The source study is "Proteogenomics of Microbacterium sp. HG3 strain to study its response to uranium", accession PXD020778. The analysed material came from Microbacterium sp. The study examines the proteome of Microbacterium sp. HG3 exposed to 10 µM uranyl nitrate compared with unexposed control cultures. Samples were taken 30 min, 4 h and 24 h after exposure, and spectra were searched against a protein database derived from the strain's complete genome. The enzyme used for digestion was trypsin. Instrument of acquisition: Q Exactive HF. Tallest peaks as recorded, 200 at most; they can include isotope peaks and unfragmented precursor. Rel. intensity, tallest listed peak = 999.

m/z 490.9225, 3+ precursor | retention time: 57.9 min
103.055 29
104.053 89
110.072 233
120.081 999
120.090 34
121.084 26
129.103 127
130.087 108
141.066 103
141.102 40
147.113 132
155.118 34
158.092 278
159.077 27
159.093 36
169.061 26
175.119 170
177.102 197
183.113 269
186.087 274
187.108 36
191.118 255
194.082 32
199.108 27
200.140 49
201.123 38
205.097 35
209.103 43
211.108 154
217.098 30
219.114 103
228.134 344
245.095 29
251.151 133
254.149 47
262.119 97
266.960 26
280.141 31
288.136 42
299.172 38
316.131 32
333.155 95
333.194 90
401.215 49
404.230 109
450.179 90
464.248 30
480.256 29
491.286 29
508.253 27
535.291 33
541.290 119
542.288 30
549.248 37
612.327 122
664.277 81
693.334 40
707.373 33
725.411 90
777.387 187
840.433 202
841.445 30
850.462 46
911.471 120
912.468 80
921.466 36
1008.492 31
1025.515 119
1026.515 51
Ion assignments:
m/z 110.072: H immonium
m/z 120.081: F immonium
m/z 121.084: F immonium M+1
m/z 129.103: y1-H2O
m/z 130.087: y1-NH3
m/z 147.113: y1
m/z 158.092: internal NA-CO
m/z 159.093: W immonium
m/z 186.087: internal NA
m/z 191.118: internal AF-CO
m/z 200.140: a2
m/z 209.103: internal AH
m/z 211.108: b2-NH3
m/z 219.114: internal AF
m/z 228.134: b2
m/z 262.119: internal FN
m/z 280.141: internal AHA
m/z 299.172: b3
m/z 333.155: internal NAF
m/z 333.194: y2
m/z 404.230: y3
m/z 541.290: y4
m/z 612.327: y5
m/z 725.411: y6
m/z 840.433: y7
m/z 911.471: y8
m/z 912.468: y8 M+1
m/z 1008.492: y9-NH3
m/z 1025.515: y9
m/z 1026.515: y9 M+1
Suggested sequence: LNAFNADLAHAWK - 99%
Calculated monoisotopic mass: 1469.7415 Da | Intensity explained: 66% | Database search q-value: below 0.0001 | Stretches of unproven order: L1-N2